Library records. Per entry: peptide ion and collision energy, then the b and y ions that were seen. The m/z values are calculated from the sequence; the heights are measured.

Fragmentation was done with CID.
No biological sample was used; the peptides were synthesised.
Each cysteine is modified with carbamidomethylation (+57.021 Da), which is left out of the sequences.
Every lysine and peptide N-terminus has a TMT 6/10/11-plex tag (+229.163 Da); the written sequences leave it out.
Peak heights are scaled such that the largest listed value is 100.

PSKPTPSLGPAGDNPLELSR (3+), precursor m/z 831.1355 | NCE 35
m/z = 262.151; height = 1; id = y2
m/z = 357.711; height = 2; id = y6++
m/z = 375.235; height = 12; id = y3
m/z = 386.260; height = 25; id = b3++
m/z = 414.255; height = 4; id = b2
m/z = 434.786; height = 2; id = b4++
m/z = 472.246; height = 5; id = y8++
m/z = 485.310; height = 29; id = b5++
m/z = 504.278; height = 5; id = y4
m/z = 533.837; height = 2; id = b6++
m/z = 577.353; height = 45; id = b7++
m/z = 584.801; height = 17; id = y11++
m/z = 613.312; height = 8; id = y12++
m/z = 617.362; height = 6; id = y5
m/z = 633.895; height = 57; id = b8++
m/z = 662.405; height = 61; id = b9++
m/z = 669.854; height = 2; id = y13++
m/z = 710.932; height = 5; id = b10++
m/z = 713.370; height = 3; id = y14++
m/z = 714.414; height = 30; id = y6
m/z = 746.450; height = 20; id = b11++
m/z = 761.897; height = 15; id = y15++
m/z = 771.513; height = 23; id = b3
m/z = 774.961; height = 10; id = b12++
m/z = 812.420; height = 15; id = y16++
m/z = 832.475; height = 4; id = b13++
m/z = 860.947; height = 2; id = y17++
m/z = 868.566; height = 2; id = b4
m/z = 889.496; height = 48; id = b14++
m/z = 938.022; height = 3; id = b15++
m/z = 943.484; height = 9; id = y8
m/z = 969.613; height = 19; id = b5
m/z = 994.565; height = 7; id = b16++
m/z = 1000.506; height = 28; id = y9
m/z = 1039.576; height = 7; id = y18++
m/z = 1059.086; height = 24; id = b17++
m/z = 1066.666; height = 1; id = b6
m/z = 1071.543; height = 10; id = y10
m/z = 1083.092; height = 3; id = y19++
m/z = 1115.628; height = 6; id = b18++
m/z = 1153.698; height = 7; id = b7
m/z = 1159.144; height = 16; id = b19++
m/z = 1168.596; height = 100; id = y11
m/z = 1225.617; height = 52; id = y12
m/z = 1266.782; height = 12; id = b8
m/z = 1323.804; height = 13; id = b9
m/z = 1338.701; height = 9; id = y13
m/z = 1425.733; height = 3; id = y14
m/z = 1522.786; height = 15; id = y15
m/z = 1623.834; height = 1; id = y16
m/z = 1720.886; height = 10; id = y17

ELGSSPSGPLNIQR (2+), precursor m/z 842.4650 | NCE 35
m/z = 303.178; height = 4; id = y2
m/z = 359.213; height = 48; id = b1
m/z = 399.235; height = 1; id = y7++
m/z = 416.262; height = 4; id = y3
m/z = 472.297; height = 31; id = b2
m/z = 491.277; height = 2; id = y9++
m/z = 529.318; height = 25; id = b3
m/z = 530.305; height = 12; id = y4
m/z = 616.350; height = 38; id = b4
m/z = 643.389; height = 2; id = y5
m/z = 663.362; height = 2; id = y13++
m/z = 703.382; height = 66; id = b5
m/z = 740.441; height = 13; id = y6
m/z = 797.463; height = 17; id = y7
m/z = 800.435; height = 3; id = b6
m/z = 884.495; height = 8; id = y8
m/z = 887.467; height = 17; id = b7
m/z = 944.489; height = 21; id = b8
m/z = 981.548; height = 100; id = y9
m/z = 1041.541; height = 2; id = b9
m/z = 1068.580; height = 34; id = y10
m/z = 1154.625; height = 16; id = b10
m/z = 1155.612; height = 30; id = y11
m/z = 1212.633; height = 68; id = y12
m/z = 1268.668; height = 18; id = b11
m/z = 1325.717; height = 57; id = y13
m/z = 1381.752; height = 12; id = b12
m/z = 1509.811; height = 20; id = b13

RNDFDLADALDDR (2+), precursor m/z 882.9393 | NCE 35
m/z = 290.146; height = 33; id = y2
m/z = 386.271; height = 6; id = b1
m/z = 388.183; height = 2; id = y7++
m/z = 405.173; height = 2; id = y3
m/z = 500.314; height = 5; id = b2
m/z = 518.257; height = 4; id = y4
m/z = 531.282; height = 1; id = b7++
m/z = 575.772; height = 5; id = y10++
m/z = 589.294; height = 92; id = y5
m/z = 615.341; height = 64; id = b3
m/z = 624.315; height = 1; id = b9++
m/z = 704.321; height = 6; id = y6
m/z = 738.370; height = 5; id = b11++
m/z = 762.410; height = 7; id = b4
m/z = 775.358; height = 4; id = y7
m/z = 795.883; height = 13; id = b12++
m/z = 877.437; height = 5; id = b5
m/z = 888.442; height = 22; id = y8
m/z = 990.521; height = 4; id = b6
m/z = 1003.469; height = 3; id = y9
m/z = 1061.558; height = 5; id = b7
m/z = 1150.537; height = 41; id = y10
m/z = 1176.585; height = 100; id = b8
m/z = 1247.622; height = 5; id = b9
m/z = 1265.564; height = 4; id = y11
m/z = 1360.706; height = 2; id = b10
m/z = 1379.607; height = 5; id = y12
m/z = 1475.733; height = 60; id = b11
m/z = 1590.760; height = 39; id = b12

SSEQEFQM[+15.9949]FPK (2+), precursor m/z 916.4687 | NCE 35
m/z = 317.202; height = 5; id = b1
m/z = 376.276; height = 17; id = y1
m/z = 404.234; height = 4; id = b2
m/z = 473.328; height = 100; id = y2
m/z = 533.277; height = 23; id = b3
m/z = 620.397; height = 28; id = y3
m/z = 661.335; height = 15; id = b4
m/z = 767.432; height = 15; id = y4
m/z = 790.378; height = 42; id = b5
m/z = 895.491; height = 11; id = y5
m/z = 937.446; height = 25; id = b6
m/z = 1042.559; height = 22; id = y6
m/z = 1065.505; height = 39; id = b7
m/z = 1171.602; height = 8; id = y7
m/z = 1212.540; height = 24; id = b8
m/z = 1299.661; height = 12; id = y8
m/z = 1359.609; height = 50; id = b9
m/z = 1428.703; height = 4; id = y9
m/z = 1456.662; height = 1; id = b10
m/z = 1515.735; height = 4; id = y10

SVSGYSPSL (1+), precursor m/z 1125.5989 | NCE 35
m/z = 317.202; height = 1; id = b1
m/z = 416.271; height = 7; id = b2
m/z = 503.303; height = 11; id = b3
m/z = 560.324; height = 17; id = b4
m/z = 710.336; height = 1; id = y7
m/z = 723.387; height = 58; id = b5
m/z = 809.404; height = 2; id = y8
m/z = 810.419; height = 100; id = b6
m/z = 907.472; height = 2; id = b7
m/z = 994.504; height = 16; id = b8

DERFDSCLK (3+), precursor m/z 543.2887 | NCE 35
m/z = 315.674; height = 7; id = b3++
m/z = 325.199; height = 2; id = y3++
m/z = 345.197; height = 34; id = b1
m/z = 376.276; height = 19; id = y1
m/z = 389.208; height = 2; id = b4++
m/z = 446.722; height = 100; id = b5++
m/z = 474.240; height = 6; id = b2
m/z = 489.360; height = 17; id = y2
m/z = 490.238; height = 8; id = b6++
m/z = 570.253; height = 5; id = b7++
m/z = 577.813; height = 6; id = y7++
m/z = 626.795; height = 3; id = b8++
m/z = 642.334; height = 83; id = y8++
m/z = 649.390; height = 8; id = y3
m/z = 736.422; height = 92; id = y4
m/z = 851.449; height = 2; id = y5
m/z = 892.436; height = 3; id = b5
m/z = 998.518; height = 2; id = y6

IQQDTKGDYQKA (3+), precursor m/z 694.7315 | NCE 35
m/z = 343.254; height = 16; id = b1
m/z = 447.313; height = 10; id = y2
m/z = 471.313; height = 11; id = b2
m/z = 575.371; height = 7; id = y3
m/z = 586.856; height = 12; id = b6++
m/z = 599.371; height = 8; id = b3
m/z = 615.366; height = 8; id = b7++
m/z = 634.374; height = 6; id = y7++
m/z = 672.880; height = 96; id = b8++
m/z = 684.898; height = 46; id = y8++
m/z = 714.398; height = 98; id = b4
m/z = 738.435; height = 100; id = y4
m/z = 742.411; height = 8; id = y9++
m/z = 754.411; height = 5; id = b9++
m/z = 806.441; height = 15; id = y10++
m/z = 815.446; height = 3; id = b5
m/z = 818.441; height = 10; id = b10++
m/z = 853.462; height = 8; id = y5
m/z = 870.470; height = 23; id = y11++
m/z = 910.483; height = 19; id = y6
m/z = 1172.704; height = 1; id = b6
m/z = 1344.752; height = 4; id = b8
m/z = 1368.789; height = 2; id = y8

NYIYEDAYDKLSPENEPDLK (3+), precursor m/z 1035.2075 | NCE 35
m/z = 344.213; height = 8; id = b1
m/z = 376.276; height = 10; id = y1
m/z = 472.766; height = 1; id = y6++
m/z = 489.360; height = 62; id = y2
m/z = 507.276; height = 20; id = b2
m/z = 585.814; height = 2; id = y8++
m/z = 604.387; height = 2; id = y3
m/z = 620.361; height = 24; id = b3
m/z = 701.440; height = 48; id = y4
m/z = 783.424; height = 12; id = b4
m/z = 830.482; height = 5; id = y5
m/z = 864.501; height = 100; id = y11++
m/z = 867.443; height = 36; id = b10++
m/z = 912.466; height = 18; id = b5
m/z = 922.014; height = 5; id = y12++
m/z = 923.985; height = 48; id = b11++
m/z = 944.525; height = 16; id = y6
m/z = 967.501; height = 63; id = b12++
m/z = 1003.546; height = 33; id = y13++
m/z = 1016.027; height = 2; id = b13++
m/z = 1027.493; height = 6; id = b6
m/z = 1039.065; height = 18; id = y14++
m/z = 1073.568; height = 4; id = y7
m/z = 1080.549; height = 20; id = b14++
m/z = 1096.578; height = 12; id = y15++
m/z = 1098.531; height = 9; id = b7
m/z = 1137.570; height = 13; id = b15++
m/z = 1161.099; height = 2; id = y16++
m/z = 1170.620; height = 49; id = y8
m/z = 1202.091; height = 51; id = b16++
m/z = 1242.631; height = 19; id = y17++
m/z = 1250.618; height = 2; id = b17++
m/z = 1257.652; height = 25; id = y9
m/z = 1261.594; height = 7; id = b8
m/z = 1299.173; height = 16; id = y18++
m/z = 1308.131; height = 67; id = b18++
m/z = 1364.673; height = 7; id = b19++
m/z = 1370.736; height = 7; id = y10
m/z = 1376.621; height = 47; id = b9
m/z = 1380.705; height = 8; id = y19++
m/z = 1727.994; height = 1; id = y11
m/z = 1733.879; height = 1; id = b10
m/z = 1846.963; height = 3; id = b11
m/z = 1933.995; height = 3; id = b12

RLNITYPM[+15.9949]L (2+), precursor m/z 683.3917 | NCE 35
m/z = 279.137; height = 5; id = y2
m/z = 363.745; height = 1; id = b4++
m/z = 376.190; height = 50; id = y3
m/z = 386.271; height = 4; id = b1
m/z = 414.269; height = 6; id = b5++
m/z = 495.800; height = 28; id = b6++
m/z = 499.355; height = 5; id = b2
m/z = 539.253; height = 12; id = y4
m/z = 544.327; height = 33; id = b7++
m/z = 613.398; height = 5; id = b3
m/z = 617.844; height = 72; id = b8++
m/z = 640.301; height = 3; id = y5
m/z = 726.482; height = 10; id = b4
m/z = 753.385; height = 1; id = y6
m/z = 827.530; height = 16; id = b5
m/z = 990.593; height = 100; id = b6

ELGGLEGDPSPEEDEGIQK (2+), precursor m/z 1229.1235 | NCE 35
m/z = 359.213; height = 2; id = b1
m/z = 376.276; height = 1; id = y1
m/z = 472.297; height = 2; id = b2
m/z = 504.334; height = 3; id = y2
m/z = 529.318; height = 2; id = b3
m/z = 586.340; height = 4; id = b4
m/z = 674.440; height = 5; id = y4
m/z = 699.424; height = 6; id = b5
m/z = 803.482; height = 11; id = y5
m/z = 828.466; height = 12; id = b6
m/z = 885.488; height = 3; id = b7
m/z = 918.509; height = 4; id = y6
m/z = 1000.515; height = 100; id = b8
m/z = 1047.552; height = 4; id = y7
m/z = 1176.595; height = 1; id = y8
m/z = 1184.600; height = 5; id = b10
m/z = 1273.647; height = 9; id = y9
m/z = 1360.679; height = 1; id = y10
m/z = 1410.695; height = 3; id = b12
m/z = 1457.732; height = 92; id = y11
m/z = 1539.738; height = 3; id = b13
m/z = 1572.759; height = 1; id = y12
m/z = 1629.781; height = 8; id = y13
m/z = 1654.765; height = 7; id = b14
m/z = 1758.823; height = 1; id = y14
m/z = 1783.807; height = 3; id = b15
m/z = 1928.929; height = 1; id = y16
m/z = 1953.913; height = 2; id = b17
m/z = 1985.950; height = 2; id = y17

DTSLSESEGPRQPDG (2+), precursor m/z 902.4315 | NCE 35
m/z = 345.197; height = 6; id = b1
m/z = 446.245; height = 1; id = b2
m/z = 533.277; height = 2; id = b3
m/z = 646.361; height = 4; id = b4
m/z = 669.331; height = 4; id = y6
m/z = 694.846; height = 10; id = b11++
m/z = 726.353; height = 19; id = y7
m/z = 730.337; height = 1; id = y14++
m/z = 733.393; height = 3; id = b5
m/z = 758.876; height = 20; id = b12++
m/z = 855.396; height = 4; id = y8
m/z = 862.436; height = 11; id = b6
m/z = 864.916; height = 100; id = b14++
m/z = 942.428; height = 7; id = y9
m/z = 949.468; height = 5; id = b7
m/z = 1071.470; height = 2; id = y10
m/z = 1078.510; height = 16; id = b8
m/z = 1135.532; height = 4; id = b9
m/z = 1158.502; height = 5; id = y11
m/z = 1232.584; height = 1; id = b10
m/z = 1271.586; height = 2; id = y12
m/z = 1358.618; height = 2; id = y13
m/z = 1459.666; height = 8; id = y14